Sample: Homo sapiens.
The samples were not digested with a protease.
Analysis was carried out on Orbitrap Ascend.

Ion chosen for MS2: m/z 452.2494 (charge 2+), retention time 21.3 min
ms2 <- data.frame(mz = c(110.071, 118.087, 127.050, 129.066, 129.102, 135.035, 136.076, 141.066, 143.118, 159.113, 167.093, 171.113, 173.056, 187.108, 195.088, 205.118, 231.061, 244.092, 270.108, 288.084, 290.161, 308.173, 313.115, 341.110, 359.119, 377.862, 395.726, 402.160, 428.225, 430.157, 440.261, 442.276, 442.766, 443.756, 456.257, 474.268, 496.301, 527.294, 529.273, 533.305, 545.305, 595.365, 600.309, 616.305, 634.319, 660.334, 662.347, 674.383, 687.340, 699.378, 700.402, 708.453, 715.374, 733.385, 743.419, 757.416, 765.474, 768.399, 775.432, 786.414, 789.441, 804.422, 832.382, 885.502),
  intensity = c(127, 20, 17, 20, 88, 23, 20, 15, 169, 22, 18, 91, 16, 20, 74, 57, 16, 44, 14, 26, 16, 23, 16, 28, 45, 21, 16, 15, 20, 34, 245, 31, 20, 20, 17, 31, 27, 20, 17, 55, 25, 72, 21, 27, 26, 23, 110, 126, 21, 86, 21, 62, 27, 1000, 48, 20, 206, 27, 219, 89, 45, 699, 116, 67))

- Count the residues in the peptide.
  9 residues in total.

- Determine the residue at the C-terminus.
  That is valine (V).

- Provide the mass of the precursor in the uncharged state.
  The m/z less the proton mass (1.00728), all multiplied by 2, is 902.484 Da.

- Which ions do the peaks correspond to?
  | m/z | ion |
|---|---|
| 733.385 | y7 |
| 804.422 | y8 |
| 143.118 | a2 |
| 662.347 | y6 |
| 171.113 | b2 |
| 786.414 | b8 |
| 699.378 | b7 |
| 205.118 | y2 |
| 533.305 | y5 |
| 768.399 | b8-H2O |
| 715.374 | y7-H2O |
| 428.225 | internal AAER |
| 118.087 | y1 |
| 527.294 | b5 |
| 187.108 | y2-H2O |

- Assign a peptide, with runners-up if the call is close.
  VAAERATSV (99%)